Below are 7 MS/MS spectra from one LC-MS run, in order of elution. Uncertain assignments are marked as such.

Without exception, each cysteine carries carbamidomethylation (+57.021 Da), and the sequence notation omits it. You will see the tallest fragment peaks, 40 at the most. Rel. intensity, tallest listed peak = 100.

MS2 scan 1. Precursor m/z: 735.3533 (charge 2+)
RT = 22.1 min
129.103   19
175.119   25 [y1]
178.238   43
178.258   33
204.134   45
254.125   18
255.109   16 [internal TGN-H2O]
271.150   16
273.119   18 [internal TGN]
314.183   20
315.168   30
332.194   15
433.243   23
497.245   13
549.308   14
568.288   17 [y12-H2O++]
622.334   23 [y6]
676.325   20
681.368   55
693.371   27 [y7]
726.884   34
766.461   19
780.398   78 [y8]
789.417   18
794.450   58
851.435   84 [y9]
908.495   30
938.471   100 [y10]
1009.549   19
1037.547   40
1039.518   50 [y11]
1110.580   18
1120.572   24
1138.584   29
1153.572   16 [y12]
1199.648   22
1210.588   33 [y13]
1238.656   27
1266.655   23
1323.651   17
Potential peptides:
1. ASTGNTSASAAAYAAR: secure

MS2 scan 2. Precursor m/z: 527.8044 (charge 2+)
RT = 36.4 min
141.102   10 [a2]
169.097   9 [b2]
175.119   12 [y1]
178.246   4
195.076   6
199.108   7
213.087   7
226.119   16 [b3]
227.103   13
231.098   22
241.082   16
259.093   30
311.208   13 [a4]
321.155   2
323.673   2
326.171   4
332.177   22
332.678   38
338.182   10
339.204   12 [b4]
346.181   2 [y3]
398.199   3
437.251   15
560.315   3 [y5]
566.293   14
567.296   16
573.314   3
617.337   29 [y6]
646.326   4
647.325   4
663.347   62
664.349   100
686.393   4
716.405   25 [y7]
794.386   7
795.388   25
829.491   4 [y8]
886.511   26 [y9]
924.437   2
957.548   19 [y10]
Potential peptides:
1. PAGLVGTIGNR: secure

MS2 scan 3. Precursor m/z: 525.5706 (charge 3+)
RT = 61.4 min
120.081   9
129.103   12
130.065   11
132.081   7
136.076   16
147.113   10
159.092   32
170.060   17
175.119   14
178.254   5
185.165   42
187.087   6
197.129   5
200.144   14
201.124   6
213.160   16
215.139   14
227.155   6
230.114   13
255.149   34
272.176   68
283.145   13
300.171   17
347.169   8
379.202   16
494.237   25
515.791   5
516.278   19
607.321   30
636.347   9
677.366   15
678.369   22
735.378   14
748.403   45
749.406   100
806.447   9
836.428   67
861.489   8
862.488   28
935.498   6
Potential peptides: no peptide assigned

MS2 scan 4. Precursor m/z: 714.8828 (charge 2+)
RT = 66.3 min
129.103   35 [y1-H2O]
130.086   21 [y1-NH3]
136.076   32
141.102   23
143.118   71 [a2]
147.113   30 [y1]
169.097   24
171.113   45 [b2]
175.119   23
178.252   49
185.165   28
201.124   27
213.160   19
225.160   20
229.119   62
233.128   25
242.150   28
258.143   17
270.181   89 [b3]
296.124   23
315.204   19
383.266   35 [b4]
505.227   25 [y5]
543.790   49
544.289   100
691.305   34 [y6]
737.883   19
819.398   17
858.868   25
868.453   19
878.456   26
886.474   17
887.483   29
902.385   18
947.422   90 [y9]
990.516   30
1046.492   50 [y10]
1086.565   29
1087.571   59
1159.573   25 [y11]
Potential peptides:
1. AVVLVGAQWGDEGK: probable

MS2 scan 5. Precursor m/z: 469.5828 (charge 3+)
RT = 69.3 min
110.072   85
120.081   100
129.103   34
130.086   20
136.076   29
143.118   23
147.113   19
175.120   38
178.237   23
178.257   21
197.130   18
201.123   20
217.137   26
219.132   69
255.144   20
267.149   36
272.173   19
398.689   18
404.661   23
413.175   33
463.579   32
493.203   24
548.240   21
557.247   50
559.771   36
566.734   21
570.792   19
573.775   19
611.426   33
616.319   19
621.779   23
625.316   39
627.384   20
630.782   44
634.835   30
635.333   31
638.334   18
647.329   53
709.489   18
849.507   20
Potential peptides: unidentified

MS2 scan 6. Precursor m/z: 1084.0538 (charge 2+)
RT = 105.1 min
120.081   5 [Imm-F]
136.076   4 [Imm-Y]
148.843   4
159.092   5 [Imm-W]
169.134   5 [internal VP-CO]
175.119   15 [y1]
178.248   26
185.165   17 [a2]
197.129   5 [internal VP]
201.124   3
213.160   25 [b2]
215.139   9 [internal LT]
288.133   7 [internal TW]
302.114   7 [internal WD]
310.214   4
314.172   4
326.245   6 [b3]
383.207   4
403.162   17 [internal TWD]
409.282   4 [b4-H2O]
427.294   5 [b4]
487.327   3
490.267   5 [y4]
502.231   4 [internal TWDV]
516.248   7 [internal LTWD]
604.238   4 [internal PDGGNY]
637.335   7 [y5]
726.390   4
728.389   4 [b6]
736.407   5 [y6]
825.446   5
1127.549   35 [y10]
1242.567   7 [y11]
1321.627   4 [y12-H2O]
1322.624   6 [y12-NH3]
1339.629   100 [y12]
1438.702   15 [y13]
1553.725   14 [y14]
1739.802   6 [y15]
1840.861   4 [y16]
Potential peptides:
1. VILTWDVPDGGNYVFSVER as its M+1 isotope: secure

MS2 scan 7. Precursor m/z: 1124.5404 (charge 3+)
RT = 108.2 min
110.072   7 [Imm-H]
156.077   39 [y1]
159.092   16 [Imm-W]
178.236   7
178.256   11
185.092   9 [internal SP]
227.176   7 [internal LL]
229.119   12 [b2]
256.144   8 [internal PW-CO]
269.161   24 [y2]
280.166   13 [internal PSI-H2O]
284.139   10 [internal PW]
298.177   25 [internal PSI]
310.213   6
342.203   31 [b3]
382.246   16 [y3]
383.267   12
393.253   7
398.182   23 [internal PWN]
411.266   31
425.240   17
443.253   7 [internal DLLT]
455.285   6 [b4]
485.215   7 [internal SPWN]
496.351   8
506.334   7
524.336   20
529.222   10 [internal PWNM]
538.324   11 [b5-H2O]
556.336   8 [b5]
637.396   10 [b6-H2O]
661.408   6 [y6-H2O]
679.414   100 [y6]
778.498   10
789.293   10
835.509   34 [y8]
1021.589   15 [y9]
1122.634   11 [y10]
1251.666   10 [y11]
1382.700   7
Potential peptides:
1. LDLLTVDGSGGGTGMSPWNMMETWGVPSILLH: probable

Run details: The sample derives from Moorella thermoacetica ATCC 39073. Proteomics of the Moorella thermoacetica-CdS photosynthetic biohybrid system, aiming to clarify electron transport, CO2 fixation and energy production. Experimental condition: strain: ATCC 39073. Digestion: trypsin. Fragmentation by HCD; spectra measured on Orbitrap Fusion Lumos.